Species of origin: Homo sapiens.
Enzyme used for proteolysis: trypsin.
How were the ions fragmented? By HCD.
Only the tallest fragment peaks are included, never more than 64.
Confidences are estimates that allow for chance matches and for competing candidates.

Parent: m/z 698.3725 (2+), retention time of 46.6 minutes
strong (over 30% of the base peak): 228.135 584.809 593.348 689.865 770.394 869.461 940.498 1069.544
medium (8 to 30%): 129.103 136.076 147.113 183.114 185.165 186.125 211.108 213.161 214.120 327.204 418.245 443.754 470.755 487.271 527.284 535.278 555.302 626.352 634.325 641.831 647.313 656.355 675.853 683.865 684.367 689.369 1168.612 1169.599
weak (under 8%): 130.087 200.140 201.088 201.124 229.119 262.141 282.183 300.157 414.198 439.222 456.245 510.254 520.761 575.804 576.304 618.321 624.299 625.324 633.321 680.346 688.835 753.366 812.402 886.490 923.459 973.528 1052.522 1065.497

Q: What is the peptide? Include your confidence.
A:
* LNVEAVNTHRDK - high, 99%

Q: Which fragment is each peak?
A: b2 = 228.135, y8 = 940.498, y9 = 1069.544, y6 = 770.394, y10++ = 584.809, p-NH3++ = 689.865, y7 = 869.461, p-H2O++ = 689.369, b3 = 327.204, y10 = 1168.612, y11++ = 641.831, y9++ = 535.278, y4 = 555.302, y1 = 147.113, y1-H2O = 129.103, b2-NH3 = 211.108, y3 = 418.245, y5 = 656.355, y8++ = 470.755, b5 = 527.284, int. NV-CO = 186.125, b6 = 626.352, int. NV = 214.120, b5-NH3 = 510.254, b11++ = 625.324, int. EA = 201.088, int. VEA = 300.157, int. VE = 229.119, a2 = 200.140, y11-NH3++ = 633.321, y9-NH3 = 1052.522, b4 = 456.245, y6-NH3 = 753.366, b4-NH3 = 439.222, y1-NH3 = 130.087, y2 = 262.141, int. NVEA = 414.198, int. VE-CO = 201.124, y10-H2O++ = 575.804

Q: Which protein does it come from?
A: 6-phosphofructo-2-kinase/fructose-2,6-bisphosphatase 2 (PFKFB2, O60825), residues 437 to 448.

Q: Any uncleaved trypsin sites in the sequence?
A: Missed cleavage count: 1; located after R10.

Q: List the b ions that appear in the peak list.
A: b2, b3, b4, b5, b6 and b11.

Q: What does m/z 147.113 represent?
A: Identity of m/z 147.113: y1 - the last residue (K), charge 1+.